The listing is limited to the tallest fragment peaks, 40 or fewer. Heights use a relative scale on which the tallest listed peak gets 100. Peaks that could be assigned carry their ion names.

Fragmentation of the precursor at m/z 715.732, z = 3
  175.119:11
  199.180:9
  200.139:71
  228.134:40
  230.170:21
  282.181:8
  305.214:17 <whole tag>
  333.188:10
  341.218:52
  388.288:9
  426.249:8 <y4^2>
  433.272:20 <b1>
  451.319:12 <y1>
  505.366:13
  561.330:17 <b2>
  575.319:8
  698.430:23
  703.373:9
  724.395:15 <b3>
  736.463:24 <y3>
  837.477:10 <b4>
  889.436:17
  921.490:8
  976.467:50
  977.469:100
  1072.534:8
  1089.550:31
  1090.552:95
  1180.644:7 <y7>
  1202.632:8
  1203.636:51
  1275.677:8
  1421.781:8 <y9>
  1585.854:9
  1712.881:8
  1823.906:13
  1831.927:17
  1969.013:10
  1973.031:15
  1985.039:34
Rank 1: [TMTpro]-QQYLQSIEDREK[TMTpro]
Certainty: 0.90
Calculated mass: 2144.1723 Da; Cleavages seen: 8 of 11; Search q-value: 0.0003; Organism: Mus musculus; Neutral mass: 2144.174 Da

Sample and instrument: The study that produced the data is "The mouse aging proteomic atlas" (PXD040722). Organism: Mus musculus. Experimental condition: strain: C57BL/6J; genotype: wild type; mixed in run: ages 6, 15, 24 and 30 months. enzyme=trypsin. Spectra from Orbitrap Fusion Lumos.